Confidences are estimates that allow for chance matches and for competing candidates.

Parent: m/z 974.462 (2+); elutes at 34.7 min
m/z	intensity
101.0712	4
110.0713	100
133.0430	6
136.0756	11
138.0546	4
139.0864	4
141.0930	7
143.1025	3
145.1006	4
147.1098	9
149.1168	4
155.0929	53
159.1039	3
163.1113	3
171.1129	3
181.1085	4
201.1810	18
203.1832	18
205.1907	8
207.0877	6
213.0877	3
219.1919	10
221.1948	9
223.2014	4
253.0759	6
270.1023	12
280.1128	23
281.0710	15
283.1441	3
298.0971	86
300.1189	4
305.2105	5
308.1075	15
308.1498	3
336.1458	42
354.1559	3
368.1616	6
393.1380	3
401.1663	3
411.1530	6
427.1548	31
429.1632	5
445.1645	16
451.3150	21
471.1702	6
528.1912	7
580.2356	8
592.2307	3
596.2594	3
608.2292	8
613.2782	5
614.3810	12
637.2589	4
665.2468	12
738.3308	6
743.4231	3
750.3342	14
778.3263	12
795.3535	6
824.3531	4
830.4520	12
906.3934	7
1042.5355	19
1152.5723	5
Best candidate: HC(cam)FYGLQPDSEYK(itraq8)
Confidence: 99%
Molecular formula: C81[13C]7H126N21[15N]O26S; Calculated monoisotopic mass: 1946.9140 Da; Bonds covered: 10 of 12; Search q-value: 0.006
Labelled peaks:
101.0712	4	immonium Q
110.0713	100	immonium H
133.0430	6	immonium C(cam)
136.0756	11	immonium Y
138.0546	4	n/a
139.0864	4	n/a
141.0930	7	n/a
143.1025	3	n/a
145.1006	4	n/a
147.1098	9	n/a
149.1168	4	n/a
155.0929	53	n/a
159.1039	3	n/a
163.1113	3	n/a
171.1129	3	int. GL
181.1085	4	n/a
201.1810	18	n/a
203.1832	18	n/a
205.1907	8	n/a
207.0877	6	n/a
213.0877	3	int. PD
219.1919	10	n/a
221.1948	9	n/a
223.2014	4	n/a
253.0759	6	n/a
270.1023	12	a2
280.1128	23	int. C(cam)F-CO
281.0710	15	n/a
283.1441	3	n/a
298.0971	86	b2
300.1189	4	int. PDS
305.2105	5	whole tag
308.1075	15	int. C(cam)F
308.1498	3	n/a
336.1458	42	n/a
354.1559	3	n/a
368.1616	6	int. FYG
393.1380	3	n/a
401.1663	3	n/a
411.1530	6	n/a
427.1548	31	b3-H2O
429.1632	5	int. PDSE
445.1645	16	b3
451.3150	21	y1
471.1702	6	int. C(cam)FY
528.1912	7	int. C(cam)FYG
580.2356	8	a4
592.2307	3	n/a
596.2594	3	n/a
608.2292	8	b4
613.2782	5	n/a
614.3810	12	y2
637.2589	4	a5
665.2468	12	b5
738.3308	6	n/a
743.4231	3	y3
750.3342	14	a6
778.3263	12	b6
795.3535	6	n/a
824.3531	4	n/a
830.4520	12	y4
906.3934	7	b7
1042.5355	19	y6
1152.5723	5	y7-H2O

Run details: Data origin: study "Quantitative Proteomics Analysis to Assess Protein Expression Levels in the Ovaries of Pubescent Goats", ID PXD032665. Sampled organism(s): Capra hircus. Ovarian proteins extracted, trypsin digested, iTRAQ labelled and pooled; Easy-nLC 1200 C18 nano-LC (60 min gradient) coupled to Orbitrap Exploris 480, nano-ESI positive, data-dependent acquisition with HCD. Sample details: strain: Anhui white goat; material: ovary; itraq mix: prepubertal and pubertal ovaries. Proteins were digested with trypsin.